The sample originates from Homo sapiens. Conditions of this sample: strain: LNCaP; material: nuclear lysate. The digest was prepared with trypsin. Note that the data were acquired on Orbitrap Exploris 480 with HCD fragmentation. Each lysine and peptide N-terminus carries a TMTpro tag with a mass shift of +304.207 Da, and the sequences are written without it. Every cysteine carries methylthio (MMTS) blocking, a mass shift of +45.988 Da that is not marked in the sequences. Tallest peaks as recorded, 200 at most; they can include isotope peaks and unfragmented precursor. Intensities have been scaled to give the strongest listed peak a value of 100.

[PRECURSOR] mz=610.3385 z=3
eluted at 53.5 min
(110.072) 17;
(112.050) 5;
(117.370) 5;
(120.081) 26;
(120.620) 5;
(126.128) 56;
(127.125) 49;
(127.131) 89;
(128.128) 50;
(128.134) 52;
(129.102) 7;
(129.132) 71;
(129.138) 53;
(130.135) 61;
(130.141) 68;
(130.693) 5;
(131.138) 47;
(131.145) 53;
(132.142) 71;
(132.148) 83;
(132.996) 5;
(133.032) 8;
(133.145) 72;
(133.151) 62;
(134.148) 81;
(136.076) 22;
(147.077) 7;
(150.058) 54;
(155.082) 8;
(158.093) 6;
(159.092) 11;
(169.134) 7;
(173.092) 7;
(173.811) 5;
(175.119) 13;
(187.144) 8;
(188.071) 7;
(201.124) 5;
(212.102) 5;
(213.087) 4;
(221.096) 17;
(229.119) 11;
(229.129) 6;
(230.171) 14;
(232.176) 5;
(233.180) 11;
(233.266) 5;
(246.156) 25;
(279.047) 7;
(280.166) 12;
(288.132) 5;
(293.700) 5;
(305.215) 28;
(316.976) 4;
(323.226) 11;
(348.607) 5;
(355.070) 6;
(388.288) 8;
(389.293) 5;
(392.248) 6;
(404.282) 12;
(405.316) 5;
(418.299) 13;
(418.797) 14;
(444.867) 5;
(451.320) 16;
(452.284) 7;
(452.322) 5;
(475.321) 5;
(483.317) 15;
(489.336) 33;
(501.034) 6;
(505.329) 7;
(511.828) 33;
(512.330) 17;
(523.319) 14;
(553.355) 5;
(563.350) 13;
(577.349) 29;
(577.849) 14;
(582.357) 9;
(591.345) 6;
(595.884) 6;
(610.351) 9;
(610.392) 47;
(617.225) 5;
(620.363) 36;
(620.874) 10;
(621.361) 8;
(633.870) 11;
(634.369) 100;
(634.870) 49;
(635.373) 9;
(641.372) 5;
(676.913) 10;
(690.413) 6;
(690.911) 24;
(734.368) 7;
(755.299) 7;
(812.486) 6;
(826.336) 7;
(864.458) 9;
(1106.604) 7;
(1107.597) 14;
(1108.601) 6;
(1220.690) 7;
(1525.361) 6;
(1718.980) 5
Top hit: VKEGMNIVEAM
Posterior probability: 0.99
Mods: only the fixed ones
Chemical formula: C67[13C]14H139N15[15N]4O23S2
Monoisotopic mass: 1828.0084 Da
Precursor error: -8.0 ppm
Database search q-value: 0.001
Protein match: Peptidyl-prolyl cis-trans isomerase A (PPIA, P62937)
Residues: 132-142
Order not shown by the fragments: V8-E9
Peak assignments: b6^2 (634.37), reporter (127.13), reporter (132.15), reporter (134.15), reporter (133.15), reporter (129.13), reporter (132.14), reporter (130.14), reporter (133.15), reporter (130.14), reporter (126.13), y1 (150.06), reporter (129.14), reporter (131.15), reporter (128.13), reporter (128.13), reporter (127.13), b6^2 13C (634.87), reporter (131.14), b4^2 (511.83), b5^2 (577.35), intact tag (305.22), b7^2 (690.91), y2 (221.10), b4^2 13C (512.33), b3^2 (483.32), b2^2 (418.80), b5^2 13C (577.85), b1 (404.28), b6^2 13C2 (635.37)